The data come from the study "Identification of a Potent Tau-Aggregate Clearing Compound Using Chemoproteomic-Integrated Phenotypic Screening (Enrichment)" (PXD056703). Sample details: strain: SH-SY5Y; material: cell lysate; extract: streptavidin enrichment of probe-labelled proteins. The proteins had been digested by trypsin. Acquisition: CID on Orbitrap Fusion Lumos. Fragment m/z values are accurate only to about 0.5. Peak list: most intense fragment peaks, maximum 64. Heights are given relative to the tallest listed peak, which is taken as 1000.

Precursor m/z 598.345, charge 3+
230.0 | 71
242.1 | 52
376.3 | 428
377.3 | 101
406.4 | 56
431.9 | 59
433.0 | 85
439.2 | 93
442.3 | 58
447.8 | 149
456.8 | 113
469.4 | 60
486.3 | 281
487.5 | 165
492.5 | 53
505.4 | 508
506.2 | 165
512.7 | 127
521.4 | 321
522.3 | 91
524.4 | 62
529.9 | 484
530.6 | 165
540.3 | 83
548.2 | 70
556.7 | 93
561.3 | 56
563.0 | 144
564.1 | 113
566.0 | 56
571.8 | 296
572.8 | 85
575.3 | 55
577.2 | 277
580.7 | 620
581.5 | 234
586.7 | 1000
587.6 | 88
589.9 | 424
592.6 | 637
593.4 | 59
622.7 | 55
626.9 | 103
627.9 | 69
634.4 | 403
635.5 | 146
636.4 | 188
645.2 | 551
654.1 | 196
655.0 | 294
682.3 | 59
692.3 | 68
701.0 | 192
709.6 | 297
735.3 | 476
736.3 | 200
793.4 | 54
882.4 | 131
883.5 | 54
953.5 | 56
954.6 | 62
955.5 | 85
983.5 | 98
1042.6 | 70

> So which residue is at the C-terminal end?
Lysine [K].

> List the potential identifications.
{"QK[+229.1629]PVQTFTEEK[+229.1629]": 0.99}

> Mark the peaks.
m/z 592.6: parent-H2O 3+
m/z 580.7: b8 2+
m/z 645.2: b9 2+
m/z 505.4: y2
m/z 529.9: b7 2+
m/z 735.3: y4
m/z 376.3: y1
m/z 634.4: y3
m/z 709.6: b10 2+
m/z 486.3: b2
m/z 736.3: y4 isotope
m/z 506.2: y2 isotope
m/z 635.5: y3 isotope
m/z 882.4: y5
m/z 377.3: y1 isotope
m/z 983.5: y6
m/z 556.7: y7 2+
m/z 469.4: b2-NH3
m/z 883.5: y5 isotope
m/z 492.5: y6 2+

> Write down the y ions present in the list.
y1, y2, y3, y4, y5, y6 and y7.

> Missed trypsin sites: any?
No.

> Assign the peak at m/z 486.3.
m/z 486.3, ion b2, the first 2 residues (QK), charge 1+.

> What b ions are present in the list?
b2, b7, b8, b9 and b10.